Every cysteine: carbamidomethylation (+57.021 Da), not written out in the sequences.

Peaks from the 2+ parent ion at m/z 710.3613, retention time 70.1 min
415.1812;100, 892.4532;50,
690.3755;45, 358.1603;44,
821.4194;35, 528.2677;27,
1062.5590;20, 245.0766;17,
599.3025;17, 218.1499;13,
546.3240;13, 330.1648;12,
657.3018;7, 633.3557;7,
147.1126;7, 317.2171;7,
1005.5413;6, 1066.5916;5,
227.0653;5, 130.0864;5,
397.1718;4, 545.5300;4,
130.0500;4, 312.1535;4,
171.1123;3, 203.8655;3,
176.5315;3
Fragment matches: {"y1-NH3": 130.0864, "y1": 147.1126, "IG internal": 171.1123, "y2": 218.1499, "b2-H2O": 227.0653, "b2": 245.0766, "y3": 317.2171, "a3": 330.1648, "b3": 358.1603, "b4-H2O": 397.1718, "b4": 415.1812, "b5": 528.2677, "y6": 546.3240, "b6": 599.3025, "y7": 633.3557, "y8": 690.3755, "y9": 821.4194, "y10": 892.4532, "y11": 1005.5413, "y12": 1062.5590}
Rank 1: (+27.99)-SEIGIAMGSGTAVAK (prob. 85%); else other (prob. 15%)
Mods: formylation on the N-terminus | Molecular formula: C59H102N16O22S | Calculated monoisotopic mass: 1418.7075 Da | Mass error: +0.4 ppm | Intensity explained: 94% | Backbone bonds with an ion: 11 of 14 | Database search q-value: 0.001 | From protein: Sarcoplasmic/endoplasmic reticulum calcium ATPase 2 (Atp2a2, O55143) | Measured neutral mass: 1418.708 Da

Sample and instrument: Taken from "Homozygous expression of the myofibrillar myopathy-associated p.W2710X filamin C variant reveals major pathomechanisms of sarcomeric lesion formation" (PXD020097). Sample origin: Mus musculus. Conditions of this sample: material: soleus muscle fiber sarcoplasm, laser-microdissected; extract: tryptic digest. Digestion protease: trypsin. Instrument used: Q Exactive.